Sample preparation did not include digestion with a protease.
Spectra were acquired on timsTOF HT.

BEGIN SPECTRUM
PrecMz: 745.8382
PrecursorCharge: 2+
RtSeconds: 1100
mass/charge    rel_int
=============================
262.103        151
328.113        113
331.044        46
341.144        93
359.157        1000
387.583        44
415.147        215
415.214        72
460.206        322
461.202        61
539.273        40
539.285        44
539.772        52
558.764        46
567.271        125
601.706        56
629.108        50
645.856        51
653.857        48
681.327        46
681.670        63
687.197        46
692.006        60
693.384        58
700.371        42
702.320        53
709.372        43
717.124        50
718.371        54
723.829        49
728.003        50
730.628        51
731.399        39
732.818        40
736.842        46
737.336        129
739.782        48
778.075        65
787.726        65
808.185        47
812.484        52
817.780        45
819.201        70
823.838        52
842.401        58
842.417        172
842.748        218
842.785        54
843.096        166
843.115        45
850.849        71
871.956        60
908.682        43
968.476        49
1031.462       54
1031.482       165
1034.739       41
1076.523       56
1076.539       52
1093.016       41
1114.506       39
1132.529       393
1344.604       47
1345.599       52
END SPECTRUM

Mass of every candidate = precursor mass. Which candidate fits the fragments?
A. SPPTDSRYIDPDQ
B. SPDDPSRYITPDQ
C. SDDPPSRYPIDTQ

Option B: SPDDPSRYITPDQ.

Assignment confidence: firm
Peak labels:
  359.157 y3
  1132.529 b10
  460.206 y4
  415.147 b4
  1031.482 b9
  262.103 y2
  737.336 prec-NH3 2+
  328.113 int(PDD)
  341.144 y3-H2O
  702.320 y12 2+
  1345.599 b12 iso1
  1076.539 y9
  1344.604 b12
  736.842 prec-H2O 2+